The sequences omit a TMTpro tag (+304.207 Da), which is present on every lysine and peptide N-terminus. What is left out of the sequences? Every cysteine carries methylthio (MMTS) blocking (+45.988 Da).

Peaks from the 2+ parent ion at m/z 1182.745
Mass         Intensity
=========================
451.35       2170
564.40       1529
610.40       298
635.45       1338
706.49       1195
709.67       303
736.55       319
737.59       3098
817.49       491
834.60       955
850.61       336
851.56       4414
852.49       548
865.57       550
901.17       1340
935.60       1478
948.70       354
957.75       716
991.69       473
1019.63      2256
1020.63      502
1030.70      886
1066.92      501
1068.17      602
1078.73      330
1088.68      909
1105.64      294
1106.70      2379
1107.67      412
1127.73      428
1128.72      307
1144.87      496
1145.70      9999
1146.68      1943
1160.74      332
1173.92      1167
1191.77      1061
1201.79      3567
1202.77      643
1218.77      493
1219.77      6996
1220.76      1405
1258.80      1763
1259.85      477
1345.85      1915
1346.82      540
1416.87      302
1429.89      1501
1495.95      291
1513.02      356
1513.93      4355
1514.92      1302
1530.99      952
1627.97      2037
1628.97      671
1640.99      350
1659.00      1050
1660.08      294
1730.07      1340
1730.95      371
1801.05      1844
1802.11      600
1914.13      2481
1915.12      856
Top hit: KNPASLPLTQAALK
Chance of being right: 99%
Also possible: none in contention
Modified residues: only the fixed ones
Formula: C89[13C]21H189N21[15N]6O28
Monoisotopic mass: 2363.4722 Da
Intensity explained: 95%
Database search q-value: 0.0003
Organism: Homo sapiens
Neutral mass: 2363.475 Da
Peak labels:
mz,ion
451.35,y1
564.40,y2
635.45,y3
706.49,y4
709.67,a1
737.59,b1
817.49,y5-NH3
834.60,y5 or b2-NH3
851.56,b2
852.49,b2 13C
865.57,b11 2+
901.17,b12 2+
935.60,y6
948.70,b3
957.75,b13 2+
991.69,a4
1019.63,b4
1020.63,b4 13C
1030.70,y7-H2O
1078.73,a5
1088.68,b5-H2O
1106.70,b5
1107.67,b5 13C
1127.73,y8-H2O
1145.70,y8
1146.68,y8 13C
1173.92,prec-H2O 2+
1191.77,a6
1201.79,b6-H2O
1219.77,b6
1220.76,b6 13C
1258.80,y9
1259.85,y9 13C
1345.85,y10
1346.82,y10 13C
1416.87,y11
1429.89,b8
1495.95,y12-H2O
1513.02,b9-H2O
1513.93,y12
1514.92,y12 13C
1530.99,b9
1627.97,y13
1628.97,y13 13C
1640.99,b10-H2O
1659.00,b10
1660.08,b10 13C
1730.07,b11
1730.95,b11 13C
1801.05,b12
1802.11,b12 13C
1914.13,b13
1915.12,b13 13C

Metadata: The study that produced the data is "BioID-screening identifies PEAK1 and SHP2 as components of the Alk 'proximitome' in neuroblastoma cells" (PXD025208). The origin of the sample is Homo sapiens. Recorded for this sample: strain: neuroblastoma cell line expressing inducible ALK-BirA*; material: cells; extract: streptavidin pull-down of biotinylated proteins. Proteins were cut into peptides with trypsin. Fragment spectra were generated by CID and measured on Orbitrap Fusion Lumos. Fragment m/z values are accurate only to about 0.5.